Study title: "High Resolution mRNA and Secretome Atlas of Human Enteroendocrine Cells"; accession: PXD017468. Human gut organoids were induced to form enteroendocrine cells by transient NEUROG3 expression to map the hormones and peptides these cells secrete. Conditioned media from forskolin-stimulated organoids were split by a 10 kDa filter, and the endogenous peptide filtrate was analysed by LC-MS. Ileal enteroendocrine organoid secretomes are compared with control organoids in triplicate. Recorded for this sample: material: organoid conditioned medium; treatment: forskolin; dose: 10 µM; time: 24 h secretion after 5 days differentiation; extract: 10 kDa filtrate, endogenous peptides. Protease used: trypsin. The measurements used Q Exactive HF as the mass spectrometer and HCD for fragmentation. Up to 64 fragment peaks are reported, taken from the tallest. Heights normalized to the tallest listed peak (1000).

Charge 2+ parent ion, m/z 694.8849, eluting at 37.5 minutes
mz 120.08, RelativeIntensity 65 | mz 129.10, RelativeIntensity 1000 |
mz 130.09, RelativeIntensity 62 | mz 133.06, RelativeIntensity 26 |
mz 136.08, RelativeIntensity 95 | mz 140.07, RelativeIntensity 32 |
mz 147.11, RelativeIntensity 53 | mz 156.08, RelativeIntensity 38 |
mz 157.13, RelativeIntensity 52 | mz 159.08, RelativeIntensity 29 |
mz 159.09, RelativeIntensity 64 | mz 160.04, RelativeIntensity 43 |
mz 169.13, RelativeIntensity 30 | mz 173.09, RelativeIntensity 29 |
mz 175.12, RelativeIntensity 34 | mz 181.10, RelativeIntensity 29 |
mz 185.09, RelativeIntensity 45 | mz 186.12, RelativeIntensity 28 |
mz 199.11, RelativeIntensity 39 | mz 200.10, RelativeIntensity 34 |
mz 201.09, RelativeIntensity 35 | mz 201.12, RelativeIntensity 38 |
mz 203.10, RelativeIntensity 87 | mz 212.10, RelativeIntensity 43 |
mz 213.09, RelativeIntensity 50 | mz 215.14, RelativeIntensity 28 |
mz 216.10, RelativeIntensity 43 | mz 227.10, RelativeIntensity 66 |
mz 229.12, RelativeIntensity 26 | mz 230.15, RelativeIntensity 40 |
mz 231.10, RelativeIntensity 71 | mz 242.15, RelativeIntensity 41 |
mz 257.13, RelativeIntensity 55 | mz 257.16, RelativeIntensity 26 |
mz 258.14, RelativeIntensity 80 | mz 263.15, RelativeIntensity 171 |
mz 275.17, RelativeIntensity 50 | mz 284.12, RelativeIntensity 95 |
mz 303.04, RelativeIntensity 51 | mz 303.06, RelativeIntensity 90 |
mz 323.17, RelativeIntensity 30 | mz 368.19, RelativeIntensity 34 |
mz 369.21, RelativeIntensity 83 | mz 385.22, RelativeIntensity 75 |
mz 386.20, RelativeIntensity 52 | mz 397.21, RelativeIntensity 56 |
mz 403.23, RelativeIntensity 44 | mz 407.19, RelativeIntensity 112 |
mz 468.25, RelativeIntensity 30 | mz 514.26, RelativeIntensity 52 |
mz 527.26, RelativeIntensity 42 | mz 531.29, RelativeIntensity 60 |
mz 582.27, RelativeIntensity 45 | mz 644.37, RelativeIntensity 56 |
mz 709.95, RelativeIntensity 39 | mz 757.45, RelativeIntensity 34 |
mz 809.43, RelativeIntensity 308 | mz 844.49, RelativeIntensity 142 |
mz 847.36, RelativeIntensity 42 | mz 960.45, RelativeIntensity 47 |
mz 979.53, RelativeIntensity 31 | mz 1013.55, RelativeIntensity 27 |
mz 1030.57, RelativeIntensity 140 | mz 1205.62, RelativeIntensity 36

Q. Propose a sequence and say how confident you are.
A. ETKWSLLQQQK (firm)

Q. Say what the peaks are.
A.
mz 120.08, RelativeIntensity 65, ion ? | mz 129.10, RelativeIntensity 1000, ion y1-H2O |
mz 130.09, RelativeIntensity 62, ion y1-NH3 | mz 133.06, RelativeIntensity 26, ion ? |
mz 136.08, RelativeIntensity 95, ion ? | mz 140.07, RelativeIntensity 32, ion ? |
mz 147.11, RelativeIntensity 53, ion y1 | mz 156.08, RelativeIntensity 38, ion ? |
mz 157.13, RelativeIntensity 52, ion ? | mz 159.08, RelativeIntensity 29, ion ? |
mz 159.09, RelativeIntensity 64, ion imm W | mz 160.04, RelativeIntensity 43, ion ? |
mz 169.13, RelativeIntensity 30, ion ? | mz 173.09, RelativeIntensity 29, ion ? |
mz 175.12, RelativeIntensity 34, ion ? | mz 181.10, RelativeIntensity 29, ion ? |
mz 185.09, RelativeIntensity 45, ion ? | mz 186.12, RelativeIntensity 28, ion ? |
mz 199.11, RelativeIntensity 39, ion ? | mz 200.10, RelativeIntensity 34, ion ? |
mz 201.09, RelativeIntensity 35, ion ? | mz 201.12, RelativeIntensity 38, ion ? |
mz 203.10, RelativeIntensity 87, ion a2 | mz 212.10, RelativeIntensity 43, ion ? |
mz 213.09, RelativeIntensity 50, ion b2-H2O | mz 215.14, RelativeIntensity 28, ion ? |
mz 216.10, RelativeIntensity 43, ion ? | mz 227.10, RelativeIntensity 66, ion ? |
mz 229.12, RelativeIntensity 26, ion ? | mz 230.15, RelativeIntensity 40, ion ? |
mz 231.10, RelativeIntensity 71, ion b2 | mz 242.15, RelativeIntensity 41, ion ? |
mz 257.13, RelativeIntensity 55, ion ? | mz 257.16, RelativeIntensity 26, ion y2-H2O |
mz 258.14, RelativeIntensity 80, ion y2-NH3 | mz 263.15, RelativeIntensity 171, ion ? |
mz 275.17, RelativeIntensity 50, ion y2 | mz 284.12, RelativeIntensity 95, ion ? |
mz 303.04, RelativeIntensity 51, ion ? | mz 303.06, RelativeIntensity 90, ion ? |
mz 323.17, RelativeIntensity 30, ion ? | mz 368.19, RelativeIntensity 34, ion ? |
mz 369.21, RelativeIntensity 83, ion ? | mz 385.22, RelativeIntensity 75, ion y3-H2O |
mz 386.20, RelativeIntensity 52, ion y3-NH3 | mz 397.21, RelativeIntensity 56, ion ? |
mz 403.23, RelativeIntensity 44, ion y3 | mz 407.19, RelativeIntensity 112, ion ? |
mz 468.25, RelativeIntensity 30, ion ? | mz 514.26, RelativeIntensity 52, ion y4-NH3 |
mz 527.26, RelativeIntensity 42, ion b4-H2O | mz 531.29, RelativeIntensity 60, ion y4 |
mz 582.27, RelativeIntensity 45, ion ? | mz 644.37, RelativeIntensity 56, ion y5 |
mz 709.95, RelativeIntensity 39, ion ? | mz 757.45, RelativeIntensity 34, ion y6 |
mz 809.43, RelativeIntensity 308, ion ? | mz 844.49, RelativeIntensity 142, ion y7 |
mz 847.36, RelativeIntensity 42, ion ? | mz 960.45, RelativeIntensity 47, ion ? |
mz 979.53, RelativeIntensity 31, ion ? | mz 1013.55, RelativeIntensity 27, ion y8-NH3 |
mz 1030.57, RelativeIntensity 140, ion y8 | mz 1205.62, RelativeIntensity 36, ion ?

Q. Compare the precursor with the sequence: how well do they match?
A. Against the calculated m/z of 694.8803, the error is +6.7 ppm.

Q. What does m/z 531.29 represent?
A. m/z 531.29 corresponds to y4, i.e. the last 4 residues (QQQK), charge 1+.